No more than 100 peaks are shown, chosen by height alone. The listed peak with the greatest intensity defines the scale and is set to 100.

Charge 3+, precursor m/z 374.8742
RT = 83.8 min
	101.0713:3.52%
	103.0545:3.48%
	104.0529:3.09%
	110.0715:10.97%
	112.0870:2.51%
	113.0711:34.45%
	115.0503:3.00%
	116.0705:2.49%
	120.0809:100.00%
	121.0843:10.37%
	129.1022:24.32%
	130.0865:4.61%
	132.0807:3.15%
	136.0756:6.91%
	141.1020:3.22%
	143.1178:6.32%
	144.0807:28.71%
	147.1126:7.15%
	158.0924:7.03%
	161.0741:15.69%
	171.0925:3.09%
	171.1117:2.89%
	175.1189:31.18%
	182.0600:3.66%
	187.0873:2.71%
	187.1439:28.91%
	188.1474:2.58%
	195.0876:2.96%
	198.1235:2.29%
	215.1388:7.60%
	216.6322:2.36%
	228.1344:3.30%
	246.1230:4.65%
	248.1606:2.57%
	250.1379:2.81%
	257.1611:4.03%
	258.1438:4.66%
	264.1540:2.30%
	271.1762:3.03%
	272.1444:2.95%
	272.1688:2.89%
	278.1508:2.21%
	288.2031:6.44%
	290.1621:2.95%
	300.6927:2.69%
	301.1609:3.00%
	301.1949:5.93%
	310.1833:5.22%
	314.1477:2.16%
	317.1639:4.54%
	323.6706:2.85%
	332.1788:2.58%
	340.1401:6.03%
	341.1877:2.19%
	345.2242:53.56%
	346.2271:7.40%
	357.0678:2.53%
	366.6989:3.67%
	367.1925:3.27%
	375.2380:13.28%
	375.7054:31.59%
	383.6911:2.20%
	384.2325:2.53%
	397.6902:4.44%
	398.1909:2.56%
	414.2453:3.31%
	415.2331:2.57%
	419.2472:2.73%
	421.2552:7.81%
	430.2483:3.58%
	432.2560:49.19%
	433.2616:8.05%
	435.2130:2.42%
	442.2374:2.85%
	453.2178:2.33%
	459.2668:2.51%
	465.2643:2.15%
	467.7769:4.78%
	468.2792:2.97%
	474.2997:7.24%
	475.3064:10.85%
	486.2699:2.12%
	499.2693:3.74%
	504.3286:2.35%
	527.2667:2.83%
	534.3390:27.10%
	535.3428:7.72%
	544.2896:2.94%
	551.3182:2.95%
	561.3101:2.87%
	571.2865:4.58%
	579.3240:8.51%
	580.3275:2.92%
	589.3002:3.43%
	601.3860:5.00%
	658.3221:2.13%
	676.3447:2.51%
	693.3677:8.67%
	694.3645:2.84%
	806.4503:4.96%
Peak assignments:
mz,ion
175.12,y1 +R
288.20,y2 +L
345.22,y3 +G
432.26,y4 +S
216.63,y4++
579.32,y5 +F
290.16,y5++
693.37,y6 +N
806.45,y7 +L
467.78,y8++ +K
317.16,b2 +(+57.02)-MK
430.25,b3 +L
544.29,b4 +N
158.09,y1-NH3
271.18,y2-NH3
414.25,y4-H2O
415.23,y4-NH3
561.31,y5-H2O
676.34,y6-NH3
459.27,y8-NH3++
527.27,b4-NH3
161.07,a1
143.12,GL-CO internal
171.11,GL internal
228.13,LN internal
258.14,SGL internal
104.05,immonium M
112.09,immonium R-NH3
120.08,immonium F
121.08,immonium F M+1
346.23,y3 M+1
433.26,y4 M+1
468.28,y8++ M+1
580.33,y5 M+1
694.36,y6 M+1
Candidates:
* (+57.02)-MKLNFSGLR (probable, 85%)
Modified residues: carbamidomethylation on the N-terminus; Molecular formula: C49H83N15O13S; Calculated mass: 1121.6015 Da; Error: -0.7 ppm; Intensity explained: 48%; Bond coverage: 8 of 8; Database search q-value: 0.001; From protein: Carbonyl reductase [NADPH] 2 (Cbr2, P08074); Taxon: Mus musculus; Stretches of unproven order: none

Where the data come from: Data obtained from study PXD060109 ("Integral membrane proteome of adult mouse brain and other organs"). The sample material stems from Mus musculus. Sample conditions: genotype: wild type; material: lung; extract: integral membrane fraction (carbonate-extracted); time: adult. The proteins were cleaved with trypsin.